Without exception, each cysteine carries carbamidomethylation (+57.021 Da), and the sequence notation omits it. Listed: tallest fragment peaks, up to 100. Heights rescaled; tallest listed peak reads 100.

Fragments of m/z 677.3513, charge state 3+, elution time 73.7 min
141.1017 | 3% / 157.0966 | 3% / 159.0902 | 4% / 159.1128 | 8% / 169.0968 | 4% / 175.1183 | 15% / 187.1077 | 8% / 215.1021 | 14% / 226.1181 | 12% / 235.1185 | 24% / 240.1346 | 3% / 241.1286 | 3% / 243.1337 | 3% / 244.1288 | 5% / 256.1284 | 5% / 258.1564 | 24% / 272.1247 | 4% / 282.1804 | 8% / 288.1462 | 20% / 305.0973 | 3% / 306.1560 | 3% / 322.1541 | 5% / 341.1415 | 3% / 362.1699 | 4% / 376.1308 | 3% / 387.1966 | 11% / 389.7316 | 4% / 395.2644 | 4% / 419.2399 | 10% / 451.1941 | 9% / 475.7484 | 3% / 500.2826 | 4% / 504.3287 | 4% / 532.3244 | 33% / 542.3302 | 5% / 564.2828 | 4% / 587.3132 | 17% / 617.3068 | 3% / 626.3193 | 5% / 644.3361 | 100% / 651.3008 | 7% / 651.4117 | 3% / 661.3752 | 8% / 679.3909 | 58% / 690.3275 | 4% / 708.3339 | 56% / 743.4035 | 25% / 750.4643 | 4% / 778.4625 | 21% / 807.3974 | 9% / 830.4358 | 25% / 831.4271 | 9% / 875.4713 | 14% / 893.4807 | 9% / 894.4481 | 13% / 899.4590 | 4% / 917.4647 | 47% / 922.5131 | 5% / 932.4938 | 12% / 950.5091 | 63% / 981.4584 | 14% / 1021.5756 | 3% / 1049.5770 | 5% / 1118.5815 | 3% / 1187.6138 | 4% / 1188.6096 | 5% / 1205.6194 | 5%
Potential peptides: unassigned
Measured neutral mass: 2029.032 Da

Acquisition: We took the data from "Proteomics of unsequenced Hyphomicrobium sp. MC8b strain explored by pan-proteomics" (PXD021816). The biological source of the sample is Hyphomicrobium sp. MC8b. Conditions of this sample: strain: MC8b; material: cells; medium: mineral minimal medium; time: exponential phase; genome: PRJEB40967. Digest: trypsin. Note that the instrument was Q Exactive HF.